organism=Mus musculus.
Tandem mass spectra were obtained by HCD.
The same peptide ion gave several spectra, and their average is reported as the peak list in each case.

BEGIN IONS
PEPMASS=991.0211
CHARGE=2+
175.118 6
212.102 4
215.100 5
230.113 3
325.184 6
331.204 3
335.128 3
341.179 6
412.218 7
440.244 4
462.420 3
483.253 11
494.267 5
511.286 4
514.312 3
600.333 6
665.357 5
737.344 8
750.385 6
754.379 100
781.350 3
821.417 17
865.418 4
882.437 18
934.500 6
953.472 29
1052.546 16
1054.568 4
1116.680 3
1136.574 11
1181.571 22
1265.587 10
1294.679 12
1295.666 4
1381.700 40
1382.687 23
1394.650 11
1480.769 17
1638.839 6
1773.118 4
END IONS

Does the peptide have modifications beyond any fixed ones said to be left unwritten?
No, none to report.

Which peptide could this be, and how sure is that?
AASISAVSLEVAQPGPSSGPR
Assignment confidence: 99%

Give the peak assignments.
m/z 175.118: y1
m/z 754.379: y8
m/z 882.437: y9
m/z 953.472: y10
m/z 1052.546: y11
m/z 1181.571: y12
m/z 1294.679: y13
m/z 1480.769: y15
m/z 1638.839: y17
m/z 230.113: b3
m/z 600.333: b7
m/z 737.344: y8-NH3
m/z 865.418: y9-NH3
m/z 212.102: b3-H2O
m/z 325.184: b4-H2O
m/z 412.218: b5-H2O
m/z 483.253: b6-H2O
m/z 1295.666: y13+i

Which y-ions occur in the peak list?
y1, y8, y9, y10, y11, y12, y13, y15 and y17.

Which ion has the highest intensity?
The ion observed at m/z 754.379 is y8. It represents the last 8 residues (PGPSSGPR), charge 1+.